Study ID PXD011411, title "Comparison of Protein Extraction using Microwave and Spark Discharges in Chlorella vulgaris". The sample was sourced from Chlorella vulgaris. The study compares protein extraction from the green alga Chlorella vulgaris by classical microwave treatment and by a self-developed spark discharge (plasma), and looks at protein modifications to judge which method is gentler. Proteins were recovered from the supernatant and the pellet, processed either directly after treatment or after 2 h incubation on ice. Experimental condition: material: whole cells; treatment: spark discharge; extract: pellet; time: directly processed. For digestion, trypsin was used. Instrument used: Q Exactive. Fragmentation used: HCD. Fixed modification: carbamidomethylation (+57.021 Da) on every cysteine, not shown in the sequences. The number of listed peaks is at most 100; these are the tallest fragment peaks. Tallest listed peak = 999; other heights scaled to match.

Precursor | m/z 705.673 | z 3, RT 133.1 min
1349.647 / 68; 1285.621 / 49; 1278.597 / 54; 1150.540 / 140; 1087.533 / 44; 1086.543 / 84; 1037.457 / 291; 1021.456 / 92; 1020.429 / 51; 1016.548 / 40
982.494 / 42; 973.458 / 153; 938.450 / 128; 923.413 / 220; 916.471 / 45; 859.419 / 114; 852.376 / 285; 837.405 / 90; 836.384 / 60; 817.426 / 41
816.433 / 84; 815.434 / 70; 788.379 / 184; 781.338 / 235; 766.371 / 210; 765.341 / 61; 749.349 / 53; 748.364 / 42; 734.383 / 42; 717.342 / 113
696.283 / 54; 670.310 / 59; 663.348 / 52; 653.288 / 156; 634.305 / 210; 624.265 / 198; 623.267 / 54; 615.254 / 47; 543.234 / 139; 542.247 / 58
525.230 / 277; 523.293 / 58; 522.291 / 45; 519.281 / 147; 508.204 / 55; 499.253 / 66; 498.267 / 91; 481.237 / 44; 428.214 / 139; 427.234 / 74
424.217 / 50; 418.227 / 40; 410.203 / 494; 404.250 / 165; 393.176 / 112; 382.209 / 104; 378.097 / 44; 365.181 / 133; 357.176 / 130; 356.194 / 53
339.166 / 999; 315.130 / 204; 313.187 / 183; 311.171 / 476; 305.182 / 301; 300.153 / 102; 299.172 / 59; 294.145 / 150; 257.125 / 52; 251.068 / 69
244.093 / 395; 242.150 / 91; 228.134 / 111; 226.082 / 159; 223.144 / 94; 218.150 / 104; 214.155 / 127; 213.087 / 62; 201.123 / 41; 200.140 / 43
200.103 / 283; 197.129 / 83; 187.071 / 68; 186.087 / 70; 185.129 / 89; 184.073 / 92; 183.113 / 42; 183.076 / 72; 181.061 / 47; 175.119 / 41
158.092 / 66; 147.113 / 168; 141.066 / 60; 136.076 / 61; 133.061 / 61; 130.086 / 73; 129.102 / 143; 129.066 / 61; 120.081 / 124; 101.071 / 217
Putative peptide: [-17.0265]-QNLADQIAQLNAAM[+15.9949]DDVSAK
Estimated probability: 0.99
Modified residues: cyclisation to pyroglutamate on the N-terminus and oxidation on M14
Elemental formula: C87H143N25O34S
Calculated mass: 2113.9950 Da
Explained intensity: 74%
Bond coverage: 18 of 19
Source protein: Uncharacterized protein (D9Q98_005887, A0A9D4Z0S3)
Neutral mass: 2113.997 Da
Residues the ladder does not order: Q1-N2
Peak identities:
mz,ion
101.071,immonium Q
129.102,y1-H2O
130.086,y1-NH3
147.113,y1
158.092,int NA-CO
185.129,int LA
186.087,int NA
187.071,int AD
200.103,int AQ
200.140,y2-H2O
201.123,y2-NH3
214.155,int QI-CO
218.150,y2
226.082,b2
228.134,int NL
242.150,int QI
244.093,int DQ
257.125,int NAA
299.172,int NLA
300.153,int LAD
305.182,y3
311.171,a3
313.187,int QIA
315.130,int ADQ
339.166,b3
356.194,int QLN
357.176,int DQI
378.097,int M[+15.9949]DD
382.209,a4
393.176,b4-NH3
404.250,y4
410.203,b4
428.214,int LADQ
508.204,b5-NH3
519.281,y5
525.230,b5
634.305,y6
653.288,b6
717.342,y7-CH4SO
748.364,b7-H2O
749.349,b7-NH3
766.371,b7
781.338,y7
788.379,y8-CH4SO
837.405,b8
852.376,y8
859.419,y9-CH4SO
923.413,y9
973.458,y10-CH4SO
1020.429,y10-NH3
1037.457,y10
1086.543,y11-CH4SO
1150.540,y11
1278.597,y12
1349.647,y13